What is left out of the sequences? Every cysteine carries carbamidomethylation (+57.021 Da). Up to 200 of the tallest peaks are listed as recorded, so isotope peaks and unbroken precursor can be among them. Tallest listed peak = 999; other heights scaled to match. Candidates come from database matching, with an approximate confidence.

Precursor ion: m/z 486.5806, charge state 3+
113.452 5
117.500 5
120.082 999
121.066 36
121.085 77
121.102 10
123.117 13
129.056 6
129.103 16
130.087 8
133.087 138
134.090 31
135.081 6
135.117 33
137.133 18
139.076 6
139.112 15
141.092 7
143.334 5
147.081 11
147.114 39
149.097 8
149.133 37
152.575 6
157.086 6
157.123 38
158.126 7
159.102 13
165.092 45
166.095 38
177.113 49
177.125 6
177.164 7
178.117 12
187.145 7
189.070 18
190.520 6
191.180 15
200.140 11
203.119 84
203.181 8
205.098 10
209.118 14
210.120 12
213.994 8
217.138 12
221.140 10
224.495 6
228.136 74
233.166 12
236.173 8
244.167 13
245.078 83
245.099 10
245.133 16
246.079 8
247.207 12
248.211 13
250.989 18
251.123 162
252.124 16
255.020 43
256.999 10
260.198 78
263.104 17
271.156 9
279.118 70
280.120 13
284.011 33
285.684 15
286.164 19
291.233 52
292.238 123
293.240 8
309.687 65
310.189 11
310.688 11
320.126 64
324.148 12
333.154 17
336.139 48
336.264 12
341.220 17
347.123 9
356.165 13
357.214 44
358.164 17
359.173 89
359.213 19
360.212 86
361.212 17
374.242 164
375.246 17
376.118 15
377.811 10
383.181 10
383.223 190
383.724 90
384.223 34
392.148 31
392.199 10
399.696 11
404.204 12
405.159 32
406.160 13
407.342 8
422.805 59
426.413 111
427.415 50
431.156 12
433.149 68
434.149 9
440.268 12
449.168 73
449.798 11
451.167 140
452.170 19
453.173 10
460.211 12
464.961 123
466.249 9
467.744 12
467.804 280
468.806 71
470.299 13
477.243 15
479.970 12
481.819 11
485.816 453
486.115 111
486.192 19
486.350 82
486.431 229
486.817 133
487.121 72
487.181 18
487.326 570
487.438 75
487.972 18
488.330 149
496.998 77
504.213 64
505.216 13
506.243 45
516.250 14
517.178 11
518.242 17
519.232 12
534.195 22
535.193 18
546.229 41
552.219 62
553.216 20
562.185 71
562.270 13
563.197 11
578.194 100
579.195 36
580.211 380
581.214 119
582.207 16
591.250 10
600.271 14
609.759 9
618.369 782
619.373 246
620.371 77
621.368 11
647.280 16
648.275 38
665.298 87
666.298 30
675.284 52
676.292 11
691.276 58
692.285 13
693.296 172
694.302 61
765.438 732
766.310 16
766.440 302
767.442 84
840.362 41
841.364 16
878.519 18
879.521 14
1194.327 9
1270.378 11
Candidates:
1) MGFDEIFMINLK	0.99
Modifications: none
Elemental formula: C67H104N14O18S2
Calculated mass: 1456.7094 Da
Precursor mass error: +7.2 ppm
From protein: Procollagen galactosyltransferase 2 (COLGALT2, Q8IYK4)
Residues: 339-350
Taxon: Homo sapiens
Order not shown by the fragments: M1-G2
Interpreted peaks: imm F at 120.082 | imm F M+1 at 121.085 | y(1)-18 at 129.103 | y(1)-17 at 130.087 | y(1) at 147.114 | b(2) at 189.070 | int IN-28 at 200.140 | int GF at 205.098 | int MI-28 at 217.138 | int IN at 228.136 | y(4)^2 at 244.167 | int DE at 245.078 | int MI at 245.133 | int DE M+1 at 246.079 | int FM-28 at 251.123 | int FM-28 M+1 at 252.124 | y(2) at 260.198 | int FD at 263.104 | int FM at 279.118 | int FM M+1 at 280.120 | y(5)^2 at 309.687 | y(5)^2 M+1 at 310.189 | int GFD at 320.126 | b(3) at 336.139 | int INL at 341.220 | y(3)-17 at 357.214 | int DEI at 358.164 | y(3) at 374.242 | y(3) M+1 at 375.246 | y(6)^2 at 383.223 | y(6)^2 M+1 at 383.724 | y(6)^2 M+2 at 384.223 | int FDE at 392.148 | int GFDE at 449.168 | b(4) at 451.167 | b(4) M+1 at 452.170 | b(4) M+2 at 453.173 | y(4)-17 at 470.299 | int FMIN at 506.243 | a(5) at 552.219 | b(5) at 580.211 | b(5) M+1 at 581.214 | y(5) at 618.369 | y(5) M+1 at 619.373 | y(5) M+2 at 620.371 | a(6) at 665.298 | a(6) M+1 at 666.298 | b(6)-18 at 675.284 | b(6)-18 M+1 at 676.292 | b(6) at 693.296 | b(6) M+1 at 694.302 | y(6) at 765.438 | y(6) M+1 at 766.440 | y(6) M+2 at 767.442 | b(7) at 840.362 | b(7) M+1 at 841.364 | y(7) at 878.519 | y(7) M+1 at 879.521

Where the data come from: The biological material was derived from Homo sapiens. Digest: trypsin. Tandem mass spectra were obtained by HCD.